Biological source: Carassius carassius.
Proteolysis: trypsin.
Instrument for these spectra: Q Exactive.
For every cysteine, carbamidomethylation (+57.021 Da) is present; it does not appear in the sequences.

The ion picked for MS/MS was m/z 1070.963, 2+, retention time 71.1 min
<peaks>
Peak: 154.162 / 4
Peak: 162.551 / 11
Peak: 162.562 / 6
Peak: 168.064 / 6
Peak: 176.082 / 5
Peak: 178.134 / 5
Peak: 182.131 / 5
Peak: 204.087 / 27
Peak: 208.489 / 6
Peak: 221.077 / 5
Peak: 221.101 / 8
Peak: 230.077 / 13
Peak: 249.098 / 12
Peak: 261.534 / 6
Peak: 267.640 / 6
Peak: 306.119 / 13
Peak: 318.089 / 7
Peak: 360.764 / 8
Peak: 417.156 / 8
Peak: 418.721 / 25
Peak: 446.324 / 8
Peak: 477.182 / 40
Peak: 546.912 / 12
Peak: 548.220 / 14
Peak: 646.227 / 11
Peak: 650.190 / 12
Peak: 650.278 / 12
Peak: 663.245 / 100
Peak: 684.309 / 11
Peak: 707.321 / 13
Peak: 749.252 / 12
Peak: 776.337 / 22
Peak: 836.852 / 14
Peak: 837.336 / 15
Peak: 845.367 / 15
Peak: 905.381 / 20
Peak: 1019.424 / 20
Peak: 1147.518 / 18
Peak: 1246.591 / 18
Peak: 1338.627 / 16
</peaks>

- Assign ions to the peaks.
  y2	221.077
a2	221.101
internal ND	230.077
b2	249.098
b3	306.119
y3-NH3	318.089
y4-NH3	417.156
b5	477.182
b6	548.220
b7-NH3	646.227
b7	663.245
b8	776.337
b16-H2O^2+	845.367
b9	905.381
b10	1019.424
b11	1147.518
b12	1246.591

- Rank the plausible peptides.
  {"[Gln->pyro-Glu]-QHGGNADLENKVENMSVNDS": "near certain, 99%"}

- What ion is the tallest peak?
  Peak m/z 663.245 -> b7: the first 7 residues (QHGGNAD), charge 1+.